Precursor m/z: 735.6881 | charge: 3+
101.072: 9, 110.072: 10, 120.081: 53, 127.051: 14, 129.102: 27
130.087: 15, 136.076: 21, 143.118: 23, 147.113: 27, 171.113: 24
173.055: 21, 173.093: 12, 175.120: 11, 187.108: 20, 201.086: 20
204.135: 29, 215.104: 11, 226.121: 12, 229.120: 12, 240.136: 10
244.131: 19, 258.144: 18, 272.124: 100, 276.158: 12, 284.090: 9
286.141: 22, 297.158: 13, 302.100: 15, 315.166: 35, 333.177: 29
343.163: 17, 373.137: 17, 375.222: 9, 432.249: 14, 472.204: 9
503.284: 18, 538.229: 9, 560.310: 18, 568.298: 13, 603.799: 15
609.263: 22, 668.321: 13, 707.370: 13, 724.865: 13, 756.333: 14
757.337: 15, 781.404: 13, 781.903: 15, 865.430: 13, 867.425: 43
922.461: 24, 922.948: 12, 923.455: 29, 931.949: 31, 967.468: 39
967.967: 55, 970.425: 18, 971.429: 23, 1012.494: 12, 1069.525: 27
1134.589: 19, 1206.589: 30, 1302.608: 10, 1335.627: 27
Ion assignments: y1 +K = 147.113, y2 +E(+57.02) = 333.177, y3 +V = 432.249, y4 +A = 503.284, y5 +G = 560.310, y6 +F = 707.370, y8 +SQ = 922.461, y9 +F = 1069.525, y10 +H = 1206.589, y10^2 = 603.799, y11 +E = 1335.627, y11^2 = 668.321, y12^2 +I = 724.865, y13^2 +L = 781.404, y15^2 +GD = 867.425, y16^2 +E = 931.949, y17^2 +A = 967.468, b2 +GD = 173.055, b3 +V = 272.124, b4 +A = 343.163, b5 +E = 472.204, b8 +GDL = 757.337, y1-H2O = 129.102, y1-NH3 = 130.087, y2-H2O = 315.166, y16-H2O^2 = 922.948, a3 = 244.131, internal VA-CO = 143.118, internal VA = 171.113, internal AE-CO = 173.093, internal DV-CO = 187.108, internal AE = 201.086, internal DV = 215.104, internal DL = 229.120, internal VE(+57.02)-CO = 258.144, internal EGD-H2O = 284.090, internal VE(+57.02) = 286.141, internal EGD = 302.100, internal AEGD = 373.137, imm(Q) = 101.072, imm(H) = 110.072, imm(F) = 120.081, y13^2+i = 781.903, y17^2+i = 967.967
Leading candidate: GDVAEGDLIEHFSQFGAVE(+57.02)K [moderate]
Measured neutral mass: 2204.042 Da

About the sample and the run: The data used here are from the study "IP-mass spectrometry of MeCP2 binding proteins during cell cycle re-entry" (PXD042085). The sample was prepared from Mus musculus. The study looks for ubiquitination-system proteins that bind MeCP2 as mouse fibroblasts re-enter the cell cycle. Cells were serum-starved for 36 hours, then stimulated with serum for 3 or 9 hours, and MeCP2 was immunoprecipitated, with IgG as the negative control, before mass spectrometry. Total protein (1 mg) immunoprecipitated overnight at 4 °C with anti-MeCP2 or IgG, captured on Dynabeads, then analysed by LC-MS/MS on a Q Exactive. Experimental condition: strain: NIH3T3; material: cells; time: 9 hours. Protease for the digest: trypsin. Instrument used: Q Exactive.